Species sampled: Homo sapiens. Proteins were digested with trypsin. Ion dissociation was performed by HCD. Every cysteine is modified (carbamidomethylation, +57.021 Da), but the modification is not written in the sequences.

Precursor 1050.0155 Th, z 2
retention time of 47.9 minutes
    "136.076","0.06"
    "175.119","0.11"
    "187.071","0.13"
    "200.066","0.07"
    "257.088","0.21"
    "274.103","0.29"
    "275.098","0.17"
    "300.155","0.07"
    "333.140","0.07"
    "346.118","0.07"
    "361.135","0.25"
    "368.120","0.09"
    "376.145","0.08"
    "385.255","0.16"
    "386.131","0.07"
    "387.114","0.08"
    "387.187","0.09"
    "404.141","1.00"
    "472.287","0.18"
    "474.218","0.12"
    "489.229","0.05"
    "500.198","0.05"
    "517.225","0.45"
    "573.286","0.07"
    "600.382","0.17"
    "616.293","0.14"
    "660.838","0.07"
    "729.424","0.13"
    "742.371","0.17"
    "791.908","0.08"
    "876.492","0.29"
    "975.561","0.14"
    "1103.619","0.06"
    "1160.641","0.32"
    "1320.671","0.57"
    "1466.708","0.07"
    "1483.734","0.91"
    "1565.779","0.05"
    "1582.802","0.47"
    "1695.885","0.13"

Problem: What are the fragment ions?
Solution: 175.12 y1 | 385.26 y3 | 472.29 y4 | 600.38 y5 | 729.42 y6 | 876.49 y7 | 975.56 y8 | 1103.62 y9 | 1160.64 y10 | 1320.67 y11 | 660.84 y11 2+ | 1483.73 y12 | 742.37 y12 2+ | 1582.80 y13 | 791.91 y13 2+ | 1695.89 y14 | 275.10 b3 | 404.14 b4 | 517.23 b5 | 616.29 b6 | 1466.71 y12-NH3 | 1565.78 y13-NH3 | 200.07 b2-H2O | 257.09 b3-H2O | 386.13 b4-H2O | 376.15 a4 | 489.23 a5 | 187.07 GE internal | 274.10 SGE internal | 300.16 GEI internal | 346.12 CGQ internal | 387.19 SGEI internal | 136.08 Imm-Y

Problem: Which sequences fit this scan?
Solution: [Carbamyl]-SSGEIVYCGQVFEKSPLR (0.99)